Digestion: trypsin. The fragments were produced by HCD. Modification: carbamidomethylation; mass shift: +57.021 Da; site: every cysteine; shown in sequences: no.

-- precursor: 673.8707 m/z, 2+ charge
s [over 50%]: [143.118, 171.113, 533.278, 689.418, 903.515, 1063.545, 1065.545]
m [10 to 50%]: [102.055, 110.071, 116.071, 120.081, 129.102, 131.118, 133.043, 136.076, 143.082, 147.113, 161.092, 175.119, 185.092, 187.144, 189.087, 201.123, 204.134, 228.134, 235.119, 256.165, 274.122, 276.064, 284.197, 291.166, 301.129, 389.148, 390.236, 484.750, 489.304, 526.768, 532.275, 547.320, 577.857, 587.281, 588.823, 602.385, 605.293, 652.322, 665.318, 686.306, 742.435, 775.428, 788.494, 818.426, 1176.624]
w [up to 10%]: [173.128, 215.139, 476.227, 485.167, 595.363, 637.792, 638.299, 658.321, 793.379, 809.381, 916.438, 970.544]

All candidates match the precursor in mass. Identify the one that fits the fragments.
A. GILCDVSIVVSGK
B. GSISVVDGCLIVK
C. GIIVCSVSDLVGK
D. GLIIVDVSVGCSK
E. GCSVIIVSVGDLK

Candidate A: GILCDVSIVVSGK. Looking at matched b and y ions, we get 16 for A, 1 for B, 8 for C, 7 for D and 1 for E.

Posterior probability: 99%
Assigned peaks: {"129.102": "y(1)-H2O", "133.043": "C(cam) immonium", "143.118": "a(2)", "147.113": "y(1)", "171.113": "b(2)", "173.128": "int SI-CO", "201.123": "int SI", "204.134": "y(2)", "274.122": "int LC", "276.064": "int CD", "284.197": "b(3)", "291.166": "y(3)", "389.148": "int LCD", "390.236": "y(4)", "489.304": "y(5)", "532.275": "y(10)(2+)", "588.823": "y(11)(2+)", "602.385": "y(6)", "658.321": "b(6)", "689.418": "y(7)", "788.494": "y(8)", "903.515": "y(9)", "1063.545": "y(10)", "1176.624": "y(11)"}